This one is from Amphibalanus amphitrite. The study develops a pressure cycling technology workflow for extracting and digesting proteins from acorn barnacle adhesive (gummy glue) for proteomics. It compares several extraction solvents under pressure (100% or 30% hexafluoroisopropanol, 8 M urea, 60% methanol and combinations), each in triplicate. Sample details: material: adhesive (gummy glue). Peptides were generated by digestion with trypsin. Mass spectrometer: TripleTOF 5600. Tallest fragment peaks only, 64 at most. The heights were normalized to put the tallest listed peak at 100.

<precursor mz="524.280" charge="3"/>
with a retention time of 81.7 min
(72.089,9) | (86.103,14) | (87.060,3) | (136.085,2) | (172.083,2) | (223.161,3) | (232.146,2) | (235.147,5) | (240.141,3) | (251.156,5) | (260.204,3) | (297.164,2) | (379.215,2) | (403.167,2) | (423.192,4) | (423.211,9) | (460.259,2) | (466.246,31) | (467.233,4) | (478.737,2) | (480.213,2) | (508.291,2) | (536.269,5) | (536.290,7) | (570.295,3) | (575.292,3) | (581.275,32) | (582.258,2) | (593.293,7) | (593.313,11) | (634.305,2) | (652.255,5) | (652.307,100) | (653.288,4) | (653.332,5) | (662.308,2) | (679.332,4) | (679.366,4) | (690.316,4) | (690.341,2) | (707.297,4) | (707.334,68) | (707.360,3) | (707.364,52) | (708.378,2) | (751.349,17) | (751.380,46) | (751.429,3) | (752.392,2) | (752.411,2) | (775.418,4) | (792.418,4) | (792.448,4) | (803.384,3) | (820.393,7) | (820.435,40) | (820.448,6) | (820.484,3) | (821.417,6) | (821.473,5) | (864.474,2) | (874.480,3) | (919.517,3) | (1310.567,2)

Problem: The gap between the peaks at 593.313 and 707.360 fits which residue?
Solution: Gap: 114.047 | Match: asparagine (N) | Residue mass: 114.043

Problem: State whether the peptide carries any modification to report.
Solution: No reportable modification.

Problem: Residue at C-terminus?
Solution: R (arginine).

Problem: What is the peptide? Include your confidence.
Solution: HIGDLGNIVADSFGR
Conf.: 99%
Also possible: n/a

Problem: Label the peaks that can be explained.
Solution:
  652.307 y6
  751.380 y7
  820.435 b8
  581.275 y5
  466.246 y4
  593.313 b6
  536.290 b5
  251.156 b2
  423.192 b4
  792.448 a8
  679.366 a7
  690.316 b7-NH3
  223.161 a2
  707.360 b7
  919.517 b9
  575.292 b6-H2O
  232.146 y2
  864.474 y8
  508.291 a5
  379.215 y3
  634.305 y6-H2O
  460.259 b9^2+
  690.341 b14-NH3^2+
  708.378 y14-H2O^2+
  752.392 y7 M+1
  297.164 b6^2+

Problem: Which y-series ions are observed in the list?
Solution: y2, y3, y4, y5, y6, y7 and y8.

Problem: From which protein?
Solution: Hemocytin (MUC2, A0A6A4WC21), residues 846 to 860.